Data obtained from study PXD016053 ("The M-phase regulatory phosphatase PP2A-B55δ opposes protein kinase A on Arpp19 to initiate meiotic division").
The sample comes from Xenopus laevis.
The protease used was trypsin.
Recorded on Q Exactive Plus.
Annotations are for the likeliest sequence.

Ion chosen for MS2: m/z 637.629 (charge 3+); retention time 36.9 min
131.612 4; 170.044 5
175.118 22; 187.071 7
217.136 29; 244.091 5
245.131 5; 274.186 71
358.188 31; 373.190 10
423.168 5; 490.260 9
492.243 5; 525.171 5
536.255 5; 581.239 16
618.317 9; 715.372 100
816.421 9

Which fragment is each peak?
ion	m/z
y6	715.372
y2	274.186
y6++	358.188
a2	217.136
y1	175.118
b3	373.190
y7	816.421
y5	618.317
y4	490.260
internal-GE	187.071
internal-QYM	423.168
b4	536.255
b2	245.131
internal-GGE	244.091

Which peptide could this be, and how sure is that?
MLQYMQGGGETPQTDVR
Confidence: 99%

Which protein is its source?
Neutral alpha-glucosidase AB (XELAEV_18022257mg, A0A974D4G3), residues 394 to 410; number of other genes with the same peptide: 1.

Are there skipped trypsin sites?
No.